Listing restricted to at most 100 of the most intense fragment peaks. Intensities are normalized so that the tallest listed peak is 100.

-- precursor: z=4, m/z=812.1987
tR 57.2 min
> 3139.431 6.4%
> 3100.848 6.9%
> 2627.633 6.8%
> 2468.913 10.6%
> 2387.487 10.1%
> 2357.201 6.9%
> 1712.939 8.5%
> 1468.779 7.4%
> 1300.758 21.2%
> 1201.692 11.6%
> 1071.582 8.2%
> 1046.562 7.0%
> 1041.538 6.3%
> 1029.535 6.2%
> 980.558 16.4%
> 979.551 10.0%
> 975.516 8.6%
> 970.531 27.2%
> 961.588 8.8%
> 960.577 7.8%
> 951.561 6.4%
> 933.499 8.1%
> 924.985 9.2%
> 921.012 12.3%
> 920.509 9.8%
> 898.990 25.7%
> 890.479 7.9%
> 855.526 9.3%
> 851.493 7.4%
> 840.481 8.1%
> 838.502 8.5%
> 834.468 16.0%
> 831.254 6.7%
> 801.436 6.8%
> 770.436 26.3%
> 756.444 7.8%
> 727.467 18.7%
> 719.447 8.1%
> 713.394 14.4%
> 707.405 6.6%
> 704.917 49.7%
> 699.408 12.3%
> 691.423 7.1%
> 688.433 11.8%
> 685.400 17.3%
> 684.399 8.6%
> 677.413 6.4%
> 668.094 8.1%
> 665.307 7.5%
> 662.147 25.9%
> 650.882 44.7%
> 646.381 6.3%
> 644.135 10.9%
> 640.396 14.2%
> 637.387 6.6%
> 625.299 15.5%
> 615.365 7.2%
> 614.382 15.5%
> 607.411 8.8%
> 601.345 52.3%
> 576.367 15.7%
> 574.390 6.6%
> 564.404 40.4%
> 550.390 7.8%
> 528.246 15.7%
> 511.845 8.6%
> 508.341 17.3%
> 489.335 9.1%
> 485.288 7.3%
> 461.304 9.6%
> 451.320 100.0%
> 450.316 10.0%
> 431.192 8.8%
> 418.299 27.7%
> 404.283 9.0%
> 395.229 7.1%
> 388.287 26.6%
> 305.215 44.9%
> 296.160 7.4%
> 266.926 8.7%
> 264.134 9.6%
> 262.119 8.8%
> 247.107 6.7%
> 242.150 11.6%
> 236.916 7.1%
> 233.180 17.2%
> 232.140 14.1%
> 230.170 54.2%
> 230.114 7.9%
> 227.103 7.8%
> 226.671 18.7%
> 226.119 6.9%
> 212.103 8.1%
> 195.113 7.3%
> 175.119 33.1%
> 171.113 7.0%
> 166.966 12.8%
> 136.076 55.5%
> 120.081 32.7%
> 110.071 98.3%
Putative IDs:
1) [TMTpro]-K[TMTpro]YWDVPPPGFEHITPMQYK[TMTpro] (good, 90%)
Mods: a TMTpro tag on the N-terminus, a TMTpro tag on K1 and a TMTpro tag on K19 | Elemental formula: C136[13C]21H232N28[15N]6O37S | Calculated mass: 3244.7565 Da | Backbone bonds with an ion: 7 of 18 | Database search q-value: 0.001 | Observed mass: 3244.766 Da | Residues whose order the peaks leave open: K1-D4, P7-I13, P15-Q17
Identified fragments: imm(H) = 110.07, imm(F) = 120.08, imm(Y) = 136.08, cleaved tag = 305.22, internal-PGFE = 431.19, y1 = 451.32, internal-PPGFE = 528.25, b4 2+ = 601.35, y2 = 614.38, internal-PPPGFE = 625.30, b5 2+ = 650.88, internal-PPGFEH = 665.31, b6 2+ = 699.41, y13 2+ = 924.99, y5 = 970.53, y6 = 1071.58, b4 = 1201.69, b5 = 1300.76

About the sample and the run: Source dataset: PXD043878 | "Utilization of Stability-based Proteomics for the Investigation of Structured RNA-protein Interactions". Species: Homo sapiens. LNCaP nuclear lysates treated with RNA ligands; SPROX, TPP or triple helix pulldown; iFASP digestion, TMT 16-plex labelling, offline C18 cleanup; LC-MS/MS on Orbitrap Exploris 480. Proteolysis: trypsin. Instrument = Orbitrap Exploris 480; fragmentation = HCD.